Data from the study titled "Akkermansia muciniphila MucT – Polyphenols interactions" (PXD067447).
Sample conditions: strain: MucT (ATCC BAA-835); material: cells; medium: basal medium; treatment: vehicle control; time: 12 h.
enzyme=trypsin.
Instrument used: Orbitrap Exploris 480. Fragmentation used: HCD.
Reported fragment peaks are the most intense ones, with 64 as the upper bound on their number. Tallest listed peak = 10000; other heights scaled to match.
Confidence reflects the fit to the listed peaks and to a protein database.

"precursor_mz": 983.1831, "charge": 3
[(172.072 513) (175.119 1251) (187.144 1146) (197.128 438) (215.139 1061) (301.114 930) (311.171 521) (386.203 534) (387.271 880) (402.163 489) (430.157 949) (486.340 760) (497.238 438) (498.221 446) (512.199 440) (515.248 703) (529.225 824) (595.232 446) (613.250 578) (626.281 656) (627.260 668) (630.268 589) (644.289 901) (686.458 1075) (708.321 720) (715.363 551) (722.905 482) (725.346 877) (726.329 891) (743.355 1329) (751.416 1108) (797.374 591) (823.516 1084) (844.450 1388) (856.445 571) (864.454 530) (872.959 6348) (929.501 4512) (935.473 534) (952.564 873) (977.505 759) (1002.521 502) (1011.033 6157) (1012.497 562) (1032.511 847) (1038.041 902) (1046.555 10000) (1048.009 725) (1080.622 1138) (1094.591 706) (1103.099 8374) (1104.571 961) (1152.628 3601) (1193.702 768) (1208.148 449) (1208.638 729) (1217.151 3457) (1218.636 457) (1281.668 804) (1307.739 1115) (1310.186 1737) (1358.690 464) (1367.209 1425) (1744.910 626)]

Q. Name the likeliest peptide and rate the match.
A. LTNGEEVIAYIGGEGHNLQEHSIVLVR
Probability: 99%

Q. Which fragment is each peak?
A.
m/z 175.119: y1
m/z 387.271: y3
m/z 486.340: y4
m/z 686.458: y6
m/z 823.516: y7
m/z 952.564: y8
m/z 1080.622: y9
m/z 1193.702: y10
m/z 1307.739: y11
m/z 722.905: y12^2+
m/z 751.416: y13^2+
m/z 844.450: y15^2+
m/z 1744.910: y16
m/z 872.959: y16^2+
m/z 929.501: y17^2+
m/z 1011.033: y18^2+
m/z 1046.555: y19^2+
m/z 1103.099: y20^2+
m/z 1152.628: y21^2+
m/z 1217.151: y22^2+
m/z 1281.668: y23^2+
m/z 1310.186: y24^2+
m/z 1367.209: y25^2+
m/z 215.139: b2
m/z 386.203: b4
m/z 515.248: b5
m/z 644.289: b6
m/z 743.355: b7
m/z 856.445: b8
m/z 864.454: y16-NH3^2+
m/z 1002.521: y18-NH3^2+
m/z 1038.041: y19-NH3^2+
m/z 1094.591: y20-NH3^2+
m/z 1208.148: y22-H2O^2+
m/z 1208.638: y22-NH3^2+
m/z 1358.690: y25-NH3^2+
m/z 197.128: b2-H2O
m/z 311.171: b3-H2O
m/z 497.238: b5-H2O
m/z 498.221: b5-NH3
m/z 626.281: b6-H2O
m/z 627.260: b6-NH3
m/z 725.346: b7-H2O
m/z 726.329: b7-NH3
m/z 187.144: a2
m/z 715.363: a7
m/z 977.505: prec-NH3^3+
m/z 172.072: int. NG
m/z 301.114: int. NGE
m/z 402.163: int. TNGE
m/z 430.157: int. NGEE

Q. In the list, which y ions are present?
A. y1, y3, y4, y6, y7, y8, y9, y10, y11, y12, y13, y15, y16, y17, y18, y19, y20, y21, y22, y23, y24 and y25.